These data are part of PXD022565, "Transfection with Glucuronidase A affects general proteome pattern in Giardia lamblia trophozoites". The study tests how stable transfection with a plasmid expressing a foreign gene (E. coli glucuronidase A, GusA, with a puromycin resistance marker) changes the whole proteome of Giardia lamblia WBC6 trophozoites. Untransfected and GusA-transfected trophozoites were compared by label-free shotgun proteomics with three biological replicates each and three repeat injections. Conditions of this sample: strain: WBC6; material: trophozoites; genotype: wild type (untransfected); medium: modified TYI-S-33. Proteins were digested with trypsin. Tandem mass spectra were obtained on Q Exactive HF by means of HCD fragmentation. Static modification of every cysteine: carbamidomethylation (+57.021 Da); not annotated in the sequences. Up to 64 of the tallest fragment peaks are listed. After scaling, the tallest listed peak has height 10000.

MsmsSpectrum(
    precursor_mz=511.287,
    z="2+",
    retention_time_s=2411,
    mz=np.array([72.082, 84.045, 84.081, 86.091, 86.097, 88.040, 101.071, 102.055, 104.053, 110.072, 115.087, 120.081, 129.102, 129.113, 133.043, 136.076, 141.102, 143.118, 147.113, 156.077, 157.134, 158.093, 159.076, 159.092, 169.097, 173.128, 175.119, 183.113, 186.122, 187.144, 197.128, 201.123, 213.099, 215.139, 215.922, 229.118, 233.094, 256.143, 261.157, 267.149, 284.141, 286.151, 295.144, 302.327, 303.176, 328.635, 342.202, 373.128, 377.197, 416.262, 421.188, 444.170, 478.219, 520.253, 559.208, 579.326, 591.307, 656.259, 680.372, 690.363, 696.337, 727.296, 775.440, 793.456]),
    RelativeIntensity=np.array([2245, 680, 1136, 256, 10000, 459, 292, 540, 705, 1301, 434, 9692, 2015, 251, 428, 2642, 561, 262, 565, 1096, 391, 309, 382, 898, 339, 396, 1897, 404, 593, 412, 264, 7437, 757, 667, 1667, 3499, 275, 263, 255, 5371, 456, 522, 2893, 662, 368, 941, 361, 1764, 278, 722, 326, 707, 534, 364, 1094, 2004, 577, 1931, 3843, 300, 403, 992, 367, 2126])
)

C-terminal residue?
Arginine (R).

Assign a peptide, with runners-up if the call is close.
DLLTYIQR
Probability: 0.99

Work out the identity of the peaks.
84.045 [Imm-Q-NH3], 86.097 [Imm-L/I], 88.040 [a1], 101.071 [Imm-Q], 129.113 [Imm-R], 136.076 [Imm-Y], 158.093 [y1-NH3], 175.119 [y1], 187.144 [LT-CO internal], 197.128 [LT-H2O internal], 201.123 [a2], 215.139 [LT internal], 229.118 [b2], 286.151 [y2-NH3], 303.176 [y2], 342.202 [b3], 416.262 [y3], 579.326 [y4], 680.372 [y5], 775.440 [y6-H2O], 793.456 [y6]

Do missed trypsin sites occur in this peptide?
Missed sites: 0.

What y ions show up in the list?
y1, y2, y3, y4, y5 and y6.

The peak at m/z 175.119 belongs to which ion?
m/z 175.119 is identified as y1, representing the last residue (R), charge 1+.

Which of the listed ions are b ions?
b2 and b3.